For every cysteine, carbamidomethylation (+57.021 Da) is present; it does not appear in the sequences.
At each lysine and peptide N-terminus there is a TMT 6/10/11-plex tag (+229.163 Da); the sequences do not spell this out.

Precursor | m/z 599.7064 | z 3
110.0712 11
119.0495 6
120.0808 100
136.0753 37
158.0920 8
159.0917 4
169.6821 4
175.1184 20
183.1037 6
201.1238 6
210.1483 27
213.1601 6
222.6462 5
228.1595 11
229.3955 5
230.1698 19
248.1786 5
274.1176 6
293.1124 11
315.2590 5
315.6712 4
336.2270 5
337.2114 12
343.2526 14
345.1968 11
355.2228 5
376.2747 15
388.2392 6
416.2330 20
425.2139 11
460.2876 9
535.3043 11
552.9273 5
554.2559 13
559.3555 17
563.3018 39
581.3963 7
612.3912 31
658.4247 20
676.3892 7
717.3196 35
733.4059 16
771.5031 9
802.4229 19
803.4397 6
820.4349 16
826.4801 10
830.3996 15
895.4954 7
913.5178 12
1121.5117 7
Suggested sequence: LPTAVDSLLVVTLAR
P(correct): 0.99
Other candidates: n/a
PTMs: only the fixed ones
Formula: C79[13C]4H146N19[15N]O23
Share of listed intensity explained: 24%
Backbone bonds with an ion: 9 of 14
From protein: Peptidoglycan recognition protein 1 (PGLYRP2, E1BH94)
Location: 226-240
Fragment annotation:
158.0920  y1-NH3
175.1184  y1
230.1698  whole tag
315.2590  a1
343.2526  b1
460.2876  y4
559.3555  y5
612.3912  b4
658.4247  y6
771.5031  y7
826.4801  b6
913.5178  b7
Probable co-eluting peptide: DAFLGSFLYEYSR, charge 3, m/z 599.64; its peaks: b2 416.2330, y3 425.2139, y4 554.2559, b3 563.3018, b4 676.3892, y5 717.3196, b5 733.4059, b6 820.4349, y6 830.3996

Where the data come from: The sample was prepared from Bos taurus. Sample details: strain: Holstein; material: blood plasma. Proteins were proteolysed with trypsin. Acquired on Q Exactive Plus.